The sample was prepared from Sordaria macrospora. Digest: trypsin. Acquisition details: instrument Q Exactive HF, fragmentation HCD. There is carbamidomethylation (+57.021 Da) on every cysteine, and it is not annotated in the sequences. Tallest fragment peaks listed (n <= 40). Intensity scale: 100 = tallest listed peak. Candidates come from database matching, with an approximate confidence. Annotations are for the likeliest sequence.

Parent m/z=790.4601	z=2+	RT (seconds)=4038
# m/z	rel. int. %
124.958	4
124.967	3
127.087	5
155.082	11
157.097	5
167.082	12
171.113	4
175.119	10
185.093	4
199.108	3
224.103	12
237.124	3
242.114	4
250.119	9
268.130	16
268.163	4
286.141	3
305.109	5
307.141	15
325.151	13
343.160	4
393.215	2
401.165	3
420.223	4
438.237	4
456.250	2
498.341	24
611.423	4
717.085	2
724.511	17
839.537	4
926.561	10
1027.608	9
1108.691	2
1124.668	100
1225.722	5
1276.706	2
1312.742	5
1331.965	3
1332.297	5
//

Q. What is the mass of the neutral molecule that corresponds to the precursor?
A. 1578.906 Da, i.e. (m/z − 1.00728) × 2.

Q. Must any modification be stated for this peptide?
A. Modifications to report: none.

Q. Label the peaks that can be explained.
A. 1124.668 y10, 498.341 y4, 724.511 y6, 268.130 int(PST-18), 224.103 int(GPS-18), 167.082 int(PS-18), 155.082 int(GP), 175.119 y1, 926.561 y8, 1027.608 y9, 1225.722 y11, 1312.742 y12, 127.087 int(GP-28), 157.097 int(PS-28), 343.160 int(GPST), 171.113 b2, 242.114 int(GPS), 438.237 b5-18, 185.093 int(PS), 268.163 b3, 611.423 y5, 839.537 y7, 199.108 int(TP), 286.141 int(PST), 401.165 int(PTSD), 456.250 b5

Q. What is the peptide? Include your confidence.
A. IGPSTPTSDLLPLLR (99%)

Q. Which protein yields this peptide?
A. Phospho-2-dehydro-3-deoxyheptonate aldolase (SMACR_04834, A0A8S8ZV66), residues 309 to 323.

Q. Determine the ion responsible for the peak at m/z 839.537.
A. The identity of the m/z 839.537 peak is y7: the last 7 residues (DLLPLLR), charge 1+.